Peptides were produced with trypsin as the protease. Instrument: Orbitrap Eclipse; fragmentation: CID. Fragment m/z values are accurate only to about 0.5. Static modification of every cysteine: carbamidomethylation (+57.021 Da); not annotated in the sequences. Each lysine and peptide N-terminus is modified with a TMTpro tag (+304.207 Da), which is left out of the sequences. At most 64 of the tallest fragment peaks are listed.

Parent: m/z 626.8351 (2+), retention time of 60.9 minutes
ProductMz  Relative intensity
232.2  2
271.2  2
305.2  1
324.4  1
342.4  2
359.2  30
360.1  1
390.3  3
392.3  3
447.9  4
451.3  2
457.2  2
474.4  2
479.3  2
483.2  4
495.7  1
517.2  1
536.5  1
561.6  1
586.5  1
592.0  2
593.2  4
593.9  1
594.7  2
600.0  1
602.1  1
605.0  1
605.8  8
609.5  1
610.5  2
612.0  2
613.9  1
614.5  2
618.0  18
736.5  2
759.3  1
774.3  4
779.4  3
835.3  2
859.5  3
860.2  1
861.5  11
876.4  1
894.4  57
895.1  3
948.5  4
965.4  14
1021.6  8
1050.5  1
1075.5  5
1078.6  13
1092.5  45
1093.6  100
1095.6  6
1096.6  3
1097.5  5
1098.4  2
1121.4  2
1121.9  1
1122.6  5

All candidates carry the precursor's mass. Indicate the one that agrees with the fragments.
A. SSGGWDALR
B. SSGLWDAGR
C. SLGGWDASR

Choice A, SSGGWDALR. Matched b and y fragment ions: 12 for A, 10 for B and 4 for C.

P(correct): 0.99
Identified fragments:
359.2	y3
774.3	y7
861.5	y8
392.3	b1
779.4	b5
894.4	b6
965.4	b7
1078.6	b8
618.0	prec-H2O++
360.1	y3 iso1